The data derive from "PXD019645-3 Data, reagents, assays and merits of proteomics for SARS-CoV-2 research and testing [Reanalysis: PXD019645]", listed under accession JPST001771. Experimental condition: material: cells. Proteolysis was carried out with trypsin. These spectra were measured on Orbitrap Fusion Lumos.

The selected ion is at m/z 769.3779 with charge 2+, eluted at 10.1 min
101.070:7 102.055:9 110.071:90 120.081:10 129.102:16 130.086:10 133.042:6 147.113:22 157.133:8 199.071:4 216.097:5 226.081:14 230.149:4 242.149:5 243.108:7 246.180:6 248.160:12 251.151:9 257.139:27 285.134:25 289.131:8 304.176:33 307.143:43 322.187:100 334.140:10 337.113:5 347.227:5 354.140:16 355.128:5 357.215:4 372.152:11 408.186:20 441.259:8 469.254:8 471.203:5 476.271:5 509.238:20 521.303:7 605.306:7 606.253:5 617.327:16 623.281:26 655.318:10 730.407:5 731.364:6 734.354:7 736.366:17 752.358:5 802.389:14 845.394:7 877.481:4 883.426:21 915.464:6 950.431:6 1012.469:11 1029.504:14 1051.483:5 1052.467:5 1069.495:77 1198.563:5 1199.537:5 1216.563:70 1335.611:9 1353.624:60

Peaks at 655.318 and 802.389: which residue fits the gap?
It works out to 147.071, which fits phenylalanine (F) (residue mass 147.068).

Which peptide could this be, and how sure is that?
ALHFGEFLNTTC[+57.0215]K [very strong]

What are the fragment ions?
b3	322.187
immonium H	110.071
y9	1069.495
y10	1216.563
y11	1353.624
y2	307.143
b3-H2O	304.176
internal-HF-CO	257.139
y5	623.281
internal-HF	285.134
y1	147.113
y7	883.426
y3	408.186
y4	509.238
y6	736.366
y1-H2O	129.102
b7	802.389
b9	1029.504
y8	1012.469
y1-NH3	130.086
b6	655.318
internal-FGE	334.140
immonium F	120.081
internal-LH	251.151
y11-H2O	1335.611
immonium E	102.055
y2-H2O	289.131
a2	157.133
a4	441.259
b4	469.254
immonium C(cam)	133.042
b8	915.464
internal-NT	216.097
y10-NH3	1199.537
y5-NH3	606.253
y10-H2O	1198.563
y9-NH3	1052.467
y9-H2O	1051.483

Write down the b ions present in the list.
b3, b4, b6, b7, b8 and b9.